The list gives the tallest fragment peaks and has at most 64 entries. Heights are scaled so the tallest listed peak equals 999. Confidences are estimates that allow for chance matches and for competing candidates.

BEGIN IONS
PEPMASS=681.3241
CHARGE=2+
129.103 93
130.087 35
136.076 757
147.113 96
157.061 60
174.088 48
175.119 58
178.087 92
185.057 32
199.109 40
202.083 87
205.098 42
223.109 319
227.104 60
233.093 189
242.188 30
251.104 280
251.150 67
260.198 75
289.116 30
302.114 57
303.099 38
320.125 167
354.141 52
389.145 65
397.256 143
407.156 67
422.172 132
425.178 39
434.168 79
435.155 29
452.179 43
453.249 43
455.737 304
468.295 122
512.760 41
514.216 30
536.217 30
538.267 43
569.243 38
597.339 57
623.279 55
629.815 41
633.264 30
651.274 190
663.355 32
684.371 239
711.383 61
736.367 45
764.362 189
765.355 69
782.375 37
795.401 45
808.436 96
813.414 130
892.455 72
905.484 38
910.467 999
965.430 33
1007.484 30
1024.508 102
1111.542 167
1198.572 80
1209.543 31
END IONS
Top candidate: YSSNPESEAHLK [99%]
PTMs: none
Calculated mass: 1360.6259 Da
Precursor error: +5.7 ppm
Explained intensity: 77%
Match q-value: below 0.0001
Observed mass: 1360.634 Da
Peak annotations: y_1-H2O at 129.103; y_1-NH3 at 130.087; imm Y at 136.076; y_1 at 147.113; internal SN-CO at 174.088; internal PE-CO at 199.109; internal SN at 202.083; a_2 at 223.109; internal PE at 227.104; b_2-H2O at 233.093; y_2-H2O at 242.188; b_2 at 251.104; internal HL at 251.150; y_2 at 260.198; internal SSN at 289.116; b_3-H2O at 320.125; y_3 at 397.256; internal SEAH at 425.178; b_4-H2O at 434.168; b_4-NH3 at 435.155; b_4 at 452.179; y_8(2+) at 455.737; y_4 at 468.295; y_9(2+) at 512.760; internal PESEA at 514.216; y_5 at 597.339; internal PESEAH at 651.274; y_6 at 684.371; y_7-H2O at 795.401; y_7 at 813.414; y_8-H2O at 892.455; y_8 at 910.467; y_9-NH3 at 1007.484; y_9 at 1024.508; y_10 at 1111.542; y_11 at 1198.572

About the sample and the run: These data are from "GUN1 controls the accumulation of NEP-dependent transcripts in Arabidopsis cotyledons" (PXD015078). Species: Arabidopsis thaliana. Sample details: strain: Col-0; genotype: wild type; material: seedlings (cotyledons); treatment: lincomycin; time: 6 days after sowing; extract: soluble protein fraction. Digested with trypsin. The data come from Q Exactive.